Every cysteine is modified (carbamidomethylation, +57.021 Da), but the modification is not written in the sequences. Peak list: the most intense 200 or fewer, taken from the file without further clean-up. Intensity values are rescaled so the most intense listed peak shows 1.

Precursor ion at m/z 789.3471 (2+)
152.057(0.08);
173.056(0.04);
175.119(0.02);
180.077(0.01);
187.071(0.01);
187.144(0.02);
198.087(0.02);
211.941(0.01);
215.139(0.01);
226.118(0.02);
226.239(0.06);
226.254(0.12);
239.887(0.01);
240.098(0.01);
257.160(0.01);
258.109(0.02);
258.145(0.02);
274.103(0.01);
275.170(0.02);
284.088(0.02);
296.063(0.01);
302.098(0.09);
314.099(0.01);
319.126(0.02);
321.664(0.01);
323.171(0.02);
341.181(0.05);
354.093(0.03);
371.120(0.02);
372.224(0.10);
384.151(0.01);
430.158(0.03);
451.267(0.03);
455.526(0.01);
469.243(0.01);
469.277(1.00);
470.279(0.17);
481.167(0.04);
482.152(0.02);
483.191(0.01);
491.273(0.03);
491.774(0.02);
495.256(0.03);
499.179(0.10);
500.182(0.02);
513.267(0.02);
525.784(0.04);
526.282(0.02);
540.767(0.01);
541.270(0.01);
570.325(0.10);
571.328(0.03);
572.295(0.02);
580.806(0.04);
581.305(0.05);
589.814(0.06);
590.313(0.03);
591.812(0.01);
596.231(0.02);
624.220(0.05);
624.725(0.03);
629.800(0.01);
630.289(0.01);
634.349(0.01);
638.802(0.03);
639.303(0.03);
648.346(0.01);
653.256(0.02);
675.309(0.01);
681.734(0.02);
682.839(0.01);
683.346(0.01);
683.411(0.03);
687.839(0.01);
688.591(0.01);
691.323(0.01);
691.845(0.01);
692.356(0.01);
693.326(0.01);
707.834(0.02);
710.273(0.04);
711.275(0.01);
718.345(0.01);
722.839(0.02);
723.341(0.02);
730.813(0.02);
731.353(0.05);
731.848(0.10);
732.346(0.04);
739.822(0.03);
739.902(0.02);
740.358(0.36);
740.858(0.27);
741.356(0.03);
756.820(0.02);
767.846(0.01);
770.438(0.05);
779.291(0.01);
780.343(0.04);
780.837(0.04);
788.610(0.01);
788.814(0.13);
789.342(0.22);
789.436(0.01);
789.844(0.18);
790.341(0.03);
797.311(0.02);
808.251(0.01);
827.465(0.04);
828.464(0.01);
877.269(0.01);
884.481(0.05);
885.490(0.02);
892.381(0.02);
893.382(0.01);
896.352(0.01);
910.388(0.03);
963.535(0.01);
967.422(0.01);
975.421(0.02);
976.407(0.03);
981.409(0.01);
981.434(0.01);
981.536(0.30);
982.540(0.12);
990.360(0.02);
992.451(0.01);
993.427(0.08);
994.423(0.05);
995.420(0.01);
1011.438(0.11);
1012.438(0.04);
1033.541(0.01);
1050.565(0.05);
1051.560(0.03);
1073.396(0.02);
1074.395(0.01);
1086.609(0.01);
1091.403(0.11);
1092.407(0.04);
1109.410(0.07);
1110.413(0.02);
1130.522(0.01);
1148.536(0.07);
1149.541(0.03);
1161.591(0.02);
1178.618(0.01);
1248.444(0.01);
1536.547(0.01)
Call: DGEQS[+79.9663]PGGSLTPPQK [99%]
Formula: C62H101N18O28P
Theoretical neutral mass: 1576.6770 Da
Bond coverage: 12 of 14
Fragment annotation:
y2 +QK 275.170
y3 +P 372.224
y4 +P 469.277
y5 +T 570.325
y6 +L 683.411
y7 +S 770.438
y8 +G 827.465
y9 +G 884.481
y10 +P 981.536
y10++ 491.273
y11 +S[+79.9663] 1148.536
y12++ +Q 638.802
b2 +DG 173.056
b3 +E 302.098
b4 +Q 430.158
b8 808.251
b11 +SLT 1109.410
y2-H2O 257.160
y2-NH3 258.145
y4-H2O 451.267
y10-H2O 963.535
y11-H3PO4 1050.565
y11-H2O 1130.522
y11-H3PO4++ 525.784
y12-H3PO4 1178.618
y12-H3PO4++ 589.814
y12-H2O++ 629.800
y12-NH3++ 630.289
y14-H3PO4++ 682.839
b3-H2O 284.088
b5-H3PO4 499.179
b6-H3PO4 596.231
b7-H3PO4 653.256
b8-H3PO4 710.273
b9-H3PO4 797.311
b9-H2O 877.269
b10-H3PO4 910.388
b10-H2O 990.360
b11-H3PO4 1011.438
b11-H2O 1091.403
a3 274.103
precursor-H3PO4++ 740.358
precursor-H2O++ 780.343
precursor++ 789.342
int GE 187.071
int LT-CO 187.144
int LT 215.139
int PQ 226.118
int EQ-H2O 240.098
int EQ 258.109
int QS[+79.9663] 296.063
int PPQ 323.171
int PGGSLT 513.267
y4 isotope 470.279
y10++ isotope 491.774
b5-H3PO4 isotope 500.182
y11-H3PO4++ isotope 526.282
y5 isotope 571.328
y12-H3PO4++ isotope 590.313
y12++ isotope 639.303
y14-H3PO4++ isotope 683.346
b8-H3PO4 isotope 711.275
precursor-H3PO4++ isotope 740.858
precursor-H3PO4++ 2nd isotope 741.356
precursor++ isotope 789.844
precursor++ 2nd isotope 790.341
y8 isotope 828.464
y9 isotope 885.490
y10 isotope 982.540
b11-H3PO4 isotope 1012.438
y11-H3PO4 isotope 1051.560
b11-H2O isotope 1092.407
b11 isotope 1110.413
y11 isotope 1149.541

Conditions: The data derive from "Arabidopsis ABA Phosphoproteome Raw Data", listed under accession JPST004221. The sample was prepared from Arabidopsis thaliana. The sample: strain: Col-0; genotype: wild type; material: root; treatment: abscisic acid (ABA); dose: 50 µM; time: 0 min; extract: phosphopeptide enrichment (HAMMOC). The proteins had been digested by trypsin. Recorded with HCD fragmentation (instrument: Q Exactive).